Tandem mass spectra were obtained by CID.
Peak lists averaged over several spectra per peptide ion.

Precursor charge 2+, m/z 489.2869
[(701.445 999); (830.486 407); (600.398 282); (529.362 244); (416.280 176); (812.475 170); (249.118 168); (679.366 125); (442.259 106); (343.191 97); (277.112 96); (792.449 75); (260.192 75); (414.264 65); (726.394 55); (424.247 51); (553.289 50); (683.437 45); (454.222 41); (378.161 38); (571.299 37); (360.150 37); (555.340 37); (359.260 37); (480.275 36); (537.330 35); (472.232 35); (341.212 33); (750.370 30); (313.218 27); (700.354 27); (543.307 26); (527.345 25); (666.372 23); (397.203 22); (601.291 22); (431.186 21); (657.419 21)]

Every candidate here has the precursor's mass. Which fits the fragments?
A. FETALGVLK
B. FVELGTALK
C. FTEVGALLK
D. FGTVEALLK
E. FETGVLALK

Answer: A

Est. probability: 0.99
Ion assignments: a2 = 249.118; y2 = 260.192; b2 = 277.112; int ALGV = 341.212; int TALG = 343.191; y3 = 359.260; b3-H2O = 360.150; b3 = 378.161; y4 = 416.280; b4-H2O = 431.186; p-H2O²⁺ = 480.275; y5 = 529.362; y6 = 600.398; b6-H2O = 601.291; y7-H2O = 683.437; b7-H2O = 700.354; y7 = 701.445; y8-H2O = 812.475; y8 = 830.486